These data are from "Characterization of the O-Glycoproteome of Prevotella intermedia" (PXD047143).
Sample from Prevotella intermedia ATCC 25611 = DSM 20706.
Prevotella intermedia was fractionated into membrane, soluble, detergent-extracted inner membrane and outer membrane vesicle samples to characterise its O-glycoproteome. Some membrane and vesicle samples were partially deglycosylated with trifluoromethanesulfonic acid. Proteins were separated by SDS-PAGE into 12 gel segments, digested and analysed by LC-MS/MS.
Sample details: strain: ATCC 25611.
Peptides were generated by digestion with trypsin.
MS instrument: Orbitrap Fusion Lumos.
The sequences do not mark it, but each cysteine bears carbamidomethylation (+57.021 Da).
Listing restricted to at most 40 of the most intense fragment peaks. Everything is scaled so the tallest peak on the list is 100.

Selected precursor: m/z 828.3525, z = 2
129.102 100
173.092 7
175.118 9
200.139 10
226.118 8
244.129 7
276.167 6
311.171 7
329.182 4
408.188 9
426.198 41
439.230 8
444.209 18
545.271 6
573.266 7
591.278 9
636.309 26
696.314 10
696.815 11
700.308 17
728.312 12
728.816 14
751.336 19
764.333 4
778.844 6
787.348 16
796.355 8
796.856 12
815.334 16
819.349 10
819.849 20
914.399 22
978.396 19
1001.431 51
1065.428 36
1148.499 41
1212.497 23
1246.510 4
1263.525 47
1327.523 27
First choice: EAKDFSYDNM[Oxidation]YTR [confident, 99%]
Modified residues: oxidation on M10 | Chemical formula: C71H102N18O26S | Precursor error: -1.7 ppm | Explained intensity: 76% | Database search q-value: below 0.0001 | Precursor neutral mass: 1654.690 Da | Residues whose order the peaks leave open: E1-A2, N9-M10
Interpreted peaks:
173.09 → a2
175.12 → y1
200.14 → internal AK
244.13 → internal KD
276.17 → y2
311.17 → b3-18
329.18 → b3
426.20 → b4-18
439.23 → y3
444.21 → b4
573.27 → b5-18
591.28 → b5
636.31 → y5-64
696.31 → y11-64^2+
696.82 → y11-64^2+ M+1
700.31 → y5
728.31 → y11^2+
728.82 → y11^2+ M+1
751.34 → y6-64
796.36 → parent-64^2+
796.86 → parent-64^2+ M+1
815.33 → y6
819.35 → parent-18^2+
914.40 → y7-64
978.40 → y7
1001.43 → y8-64
1065.43 → y8
1148.50 → y9-64
1212.50 → y9
1263.53 → y10-64
1327.52 → y10